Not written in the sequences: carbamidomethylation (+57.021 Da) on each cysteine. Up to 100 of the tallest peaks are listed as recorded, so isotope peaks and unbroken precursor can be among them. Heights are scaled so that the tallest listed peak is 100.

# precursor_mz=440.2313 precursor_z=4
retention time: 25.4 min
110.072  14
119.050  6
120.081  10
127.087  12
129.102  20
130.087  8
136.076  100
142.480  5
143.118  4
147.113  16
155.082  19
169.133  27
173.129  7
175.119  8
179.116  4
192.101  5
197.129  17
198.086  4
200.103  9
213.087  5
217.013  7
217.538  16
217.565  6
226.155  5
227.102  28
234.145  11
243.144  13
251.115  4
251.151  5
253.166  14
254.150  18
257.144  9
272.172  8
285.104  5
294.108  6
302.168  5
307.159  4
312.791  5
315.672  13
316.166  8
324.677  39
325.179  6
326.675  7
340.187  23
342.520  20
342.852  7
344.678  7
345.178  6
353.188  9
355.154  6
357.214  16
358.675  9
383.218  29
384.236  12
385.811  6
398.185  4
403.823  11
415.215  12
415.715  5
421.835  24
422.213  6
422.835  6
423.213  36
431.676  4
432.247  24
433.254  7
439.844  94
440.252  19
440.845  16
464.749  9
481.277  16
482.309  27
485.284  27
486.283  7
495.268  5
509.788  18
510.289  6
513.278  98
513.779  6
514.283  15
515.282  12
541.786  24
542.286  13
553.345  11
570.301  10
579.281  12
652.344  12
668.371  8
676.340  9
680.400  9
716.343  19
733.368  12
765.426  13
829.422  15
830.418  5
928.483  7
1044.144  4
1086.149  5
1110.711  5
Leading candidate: LRNEYGPVLHM[Oxidation]PTSK (near certain)
Elemental formula: C77H124N22O23S
Cleavages seen: 11 of 14
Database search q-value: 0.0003
From protein: Pleiotropic regulator 1 (PLRG1, O43660)
Position in protein: 48-62
Organism: Homo sapiens
Peak labels:
110.072	Imm-H
127.087	b2-NH3++
129.102	y1-H2O+
130.087	y1-NH3+
136.076	Imm-Y
147.113	y1+
155.082	internal GP
169.133	internal PV-CO
197.129	internal PV
234.145	y2+
251.151	internal LH
253.166	b2-NH3+
254.150	internal GPV
257.144	b4++
285.104	internal HM[Oxidation]
326.675	y6-CH4SO++
342.520	y9+++
342.852	y9+++ M+1
358.675	y6++
383.218	y7-CH4SO++
384.236	b3+
398.185	internal LHM[Oxidation]
415.215	y7++
415.715	y7++ M+1
432.247	y4+
433.254	y4+ M+1
464.749	y8++
485.284	a4+
486.283	a4+ M+1
495.268	b4-H2O+
509.788	y10-CH4SO++
510.289	y10-CH4SO++ M+1
513.278	b4+
514.283	b4+ M+1
515.282	y5-CH4SO+
541.786	y10++
542.286	y10++ M+1
579.281	y5+
652.344	y6-CH4SO+
676.340	b5+
716.343	y6+
733.368	b6+
765.426	y7-CH4SO+
829.422	y7+
830.418	y7+ M+1
928.483	y8+

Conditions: The sample material stems from Homo sapiens. Digest: trypsin. Run on Q Exactive, fragmented with HCD.